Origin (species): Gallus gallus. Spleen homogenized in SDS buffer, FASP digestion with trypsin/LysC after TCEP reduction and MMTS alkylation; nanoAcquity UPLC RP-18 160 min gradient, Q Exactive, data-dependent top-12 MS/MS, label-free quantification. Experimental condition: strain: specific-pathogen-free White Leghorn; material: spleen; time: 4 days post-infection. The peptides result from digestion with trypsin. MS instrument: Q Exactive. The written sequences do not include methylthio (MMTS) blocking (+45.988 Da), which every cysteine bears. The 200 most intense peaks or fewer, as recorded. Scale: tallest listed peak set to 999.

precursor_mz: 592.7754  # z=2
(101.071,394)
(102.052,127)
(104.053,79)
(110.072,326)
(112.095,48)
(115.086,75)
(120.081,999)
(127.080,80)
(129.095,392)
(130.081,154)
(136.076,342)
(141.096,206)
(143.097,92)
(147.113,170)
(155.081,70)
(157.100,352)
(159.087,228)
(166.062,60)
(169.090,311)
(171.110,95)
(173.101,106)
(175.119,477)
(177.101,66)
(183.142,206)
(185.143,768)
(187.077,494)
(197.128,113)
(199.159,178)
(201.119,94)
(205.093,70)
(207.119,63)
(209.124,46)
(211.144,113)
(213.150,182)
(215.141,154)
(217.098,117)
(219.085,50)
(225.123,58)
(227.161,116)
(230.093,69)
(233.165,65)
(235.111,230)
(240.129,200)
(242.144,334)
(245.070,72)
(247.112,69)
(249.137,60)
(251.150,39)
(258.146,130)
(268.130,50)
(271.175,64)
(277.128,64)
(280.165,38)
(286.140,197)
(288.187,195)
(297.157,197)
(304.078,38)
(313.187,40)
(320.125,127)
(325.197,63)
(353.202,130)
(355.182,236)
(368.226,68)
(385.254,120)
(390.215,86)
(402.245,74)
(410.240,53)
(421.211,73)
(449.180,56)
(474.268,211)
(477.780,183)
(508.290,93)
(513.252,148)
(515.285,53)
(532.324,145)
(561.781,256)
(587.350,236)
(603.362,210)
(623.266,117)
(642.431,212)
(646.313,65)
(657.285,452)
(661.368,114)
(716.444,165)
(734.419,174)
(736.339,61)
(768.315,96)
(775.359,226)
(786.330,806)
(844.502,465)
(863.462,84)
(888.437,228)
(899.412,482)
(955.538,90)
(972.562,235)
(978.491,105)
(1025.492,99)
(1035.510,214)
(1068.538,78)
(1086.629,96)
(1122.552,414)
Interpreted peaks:
175.119: y1 +R
508.290: y4 +SFV
657.285: y5 +C
786.330: y6 +E
899.412: y7 +I
286.140: b3 +EGV
768.315: y6-H2O
268.130: b3-H2O
258.146: a3
120.081: imm. F
Suggested sequence: EGVIECSFVR
Reliability: 99%
Alternative assignments: none
Molecular formula: C50H81N13O16S2
Explained intensity: 21%
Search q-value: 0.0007
Species: Gallus gallus
Neutral mass: 1183.536 Da
Residues the ladder does not order: E1-V3, S7-V9
Further peaks fit a co-eluting peptide: SPLLQLPHIEEDNLR, 3+, precursor 591.99. Ions: y3 402.245, y5 646.313, y6 775.359, y9 1122.552